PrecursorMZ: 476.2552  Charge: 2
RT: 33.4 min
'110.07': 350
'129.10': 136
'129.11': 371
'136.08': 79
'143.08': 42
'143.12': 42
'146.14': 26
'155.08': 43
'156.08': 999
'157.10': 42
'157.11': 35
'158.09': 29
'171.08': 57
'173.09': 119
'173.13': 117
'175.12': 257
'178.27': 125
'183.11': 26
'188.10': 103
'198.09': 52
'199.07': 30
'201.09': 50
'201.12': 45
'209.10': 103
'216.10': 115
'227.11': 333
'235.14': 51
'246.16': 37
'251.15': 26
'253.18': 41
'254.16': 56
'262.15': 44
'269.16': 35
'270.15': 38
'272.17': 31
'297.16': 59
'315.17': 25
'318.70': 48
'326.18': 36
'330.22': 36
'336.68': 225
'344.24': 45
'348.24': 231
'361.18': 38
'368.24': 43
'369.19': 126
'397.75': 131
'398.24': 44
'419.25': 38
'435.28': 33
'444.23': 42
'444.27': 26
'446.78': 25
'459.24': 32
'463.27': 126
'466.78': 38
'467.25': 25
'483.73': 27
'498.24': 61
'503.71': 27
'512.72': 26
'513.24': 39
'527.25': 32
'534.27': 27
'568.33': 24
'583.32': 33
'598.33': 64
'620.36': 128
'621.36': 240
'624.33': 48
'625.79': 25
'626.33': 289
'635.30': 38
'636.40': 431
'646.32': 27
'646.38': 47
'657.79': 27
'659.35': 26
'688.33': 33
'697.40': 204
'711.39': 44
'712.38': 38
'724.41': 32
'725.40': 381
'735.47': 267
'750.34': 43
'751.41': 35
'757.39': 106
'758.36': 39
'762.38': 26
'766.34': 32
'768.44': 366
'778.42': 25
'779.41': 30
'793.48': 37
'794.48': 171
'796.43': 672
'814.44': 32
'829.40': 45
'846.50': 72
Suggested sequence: RPDGSLVAH (confident)
Mods: none | Elemental formula: C40H66N14O13 | Calculated monoisotopic mass: 950.4934 Da | Error: +2.6 ppm | Matched intensity: 41% | Cleavages seen: 6 of 8 | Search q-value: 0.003 | Order taken from the database: R1-P2, G4-S5
Peak annotations:
| m/z | ion |
|---|---|
| 156.08 | y1 |
| 796.43 | b8 |
| 725.40 | b7 |
| 768.44 | a8 |
| 110.07 | Imm-H |
| 227.11 | y2 |
| 626.33 | b6 |
| 697.40 | a7 |
| 369.19 | b3 |
| 209.10 | y2-H2O |
| 598.33 | a6 |
| 254.16 | b2 |
| 513.24 | b5 |
| 326.18 | y3 |
| 583.32 | y6 |
| 779.41 | b8-NH3 |
| 467.25 | parent-H2O 2+ |
| 778.42 | b8-H2O |

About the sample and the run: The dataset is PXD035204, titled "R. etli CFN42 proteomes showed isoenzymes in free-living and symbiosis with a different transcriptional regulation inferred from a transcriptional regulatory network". The sample material stems from Rhizobium etli CFN 42. Peptides were generated by digestion with trypsin. The measurements used LTQ as the mass spectrometer and HCD for fragmentation.